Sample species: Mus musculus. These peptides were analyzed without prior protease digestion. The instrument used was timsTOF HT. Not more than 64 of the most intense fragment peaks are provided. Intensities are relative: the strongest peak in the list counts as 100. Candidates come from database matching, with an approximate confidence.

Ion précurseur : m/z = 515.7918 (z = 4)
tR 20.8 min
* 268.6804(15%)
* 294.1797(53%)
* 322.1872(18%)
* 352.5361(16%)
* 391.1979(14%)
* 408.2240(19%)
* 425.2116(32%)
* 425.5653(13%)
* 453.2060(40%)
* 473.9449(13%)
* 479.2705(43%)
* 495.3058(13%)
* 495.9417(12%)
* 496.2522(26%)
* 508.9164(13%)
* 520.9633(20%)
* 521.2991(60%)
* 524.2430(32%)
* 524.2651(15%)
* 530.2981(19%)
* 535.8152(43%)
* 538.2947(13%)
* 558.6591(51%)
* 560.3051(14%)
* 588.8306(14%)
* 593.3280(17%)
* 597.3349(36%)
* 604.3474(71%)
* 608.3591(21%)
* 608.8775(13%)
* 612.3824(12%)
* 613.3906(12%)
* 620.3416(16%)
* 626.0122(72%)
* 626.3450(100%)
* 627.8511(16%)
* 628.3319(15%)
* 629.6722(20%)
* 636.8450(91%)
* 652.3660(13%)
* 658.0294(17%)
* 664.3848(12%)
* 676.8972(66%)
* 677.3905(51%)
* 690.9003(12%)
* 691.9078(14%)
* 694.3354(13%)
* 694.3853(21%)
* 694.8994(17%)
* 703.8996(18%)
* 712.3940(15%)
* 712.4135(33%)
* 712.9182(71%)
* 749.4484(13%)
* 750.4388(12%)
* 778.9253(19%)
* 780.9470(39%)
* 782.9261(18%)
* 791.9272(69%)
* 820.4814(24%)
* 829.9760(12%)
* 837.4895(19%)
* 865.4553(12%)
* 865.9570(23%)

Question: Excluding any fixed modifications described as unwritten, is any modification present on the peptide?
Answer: None to report.

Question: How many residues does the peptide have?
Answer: Residue count: 18.

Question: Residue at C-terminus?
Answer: Lysine [K].

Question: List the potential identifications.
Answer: ALSDLHAHKLRVDPVNFK
Confidence: secure

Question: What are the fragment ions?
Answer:
294.1797: y2
408.2240: y3
604.3474: y5
608.3591: y10++
676.8972: y11++
712.4135: y12++
780.9470: y13++
520.9633: y13+++
837.4895: y14++
558.6591: y14+++
626.0122: y16+++
391.1979: y3-NH3
703.8996: y12-NH3++
322.1872: int. LHA
626.3450: y16+++ isotope